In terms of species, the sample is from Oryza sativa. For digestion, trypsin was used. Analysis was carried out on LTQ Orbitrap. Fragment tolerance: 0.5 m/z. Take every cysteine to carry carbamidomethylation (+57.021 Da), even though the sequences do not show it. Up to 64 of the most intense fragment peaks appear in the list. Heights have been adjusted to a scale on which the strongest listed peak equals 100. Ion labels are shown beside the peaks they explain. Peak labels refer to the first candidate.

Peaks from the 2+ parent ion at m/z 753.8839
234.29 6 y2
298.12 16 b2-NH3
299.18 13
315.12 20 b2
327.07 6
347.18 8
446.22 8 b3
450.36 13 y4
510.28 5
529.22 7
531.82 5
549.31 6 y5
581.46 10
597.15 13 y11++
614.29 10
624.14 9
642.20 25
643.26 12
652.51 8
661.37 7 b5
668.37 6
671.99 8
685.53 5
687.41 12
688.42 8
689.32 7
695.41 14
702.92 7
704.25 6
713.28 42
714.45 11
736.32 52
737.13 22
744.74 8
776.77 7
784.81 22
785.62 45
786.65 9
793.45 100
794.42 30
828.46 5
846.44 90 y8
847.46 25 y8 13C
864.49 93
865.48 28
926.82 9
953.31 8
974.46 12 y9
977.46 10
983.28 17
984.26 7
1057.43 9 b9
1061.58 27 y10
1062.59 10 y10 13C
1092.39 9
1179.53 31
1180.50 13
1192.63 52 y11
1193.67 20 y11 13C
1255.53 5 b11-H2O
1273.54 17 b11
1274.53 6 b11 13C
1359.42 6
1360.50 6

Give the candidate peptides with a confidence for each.
WQMSKPSLVSESK (99%)

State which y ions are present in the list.
y2, y4, y5, y8, y9, y10 and y11.

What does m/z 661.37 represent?
m/z 661.37 is assigned as b5, that is, the first 5 residues (WQMSK), charge 1+.

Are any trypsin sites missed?
No missed sites.

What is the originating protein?
MPN domain-containing protein (OsJ_17229, B9FMM1), residues 1806 to 1818 (not unique: other genes encoding it, 5).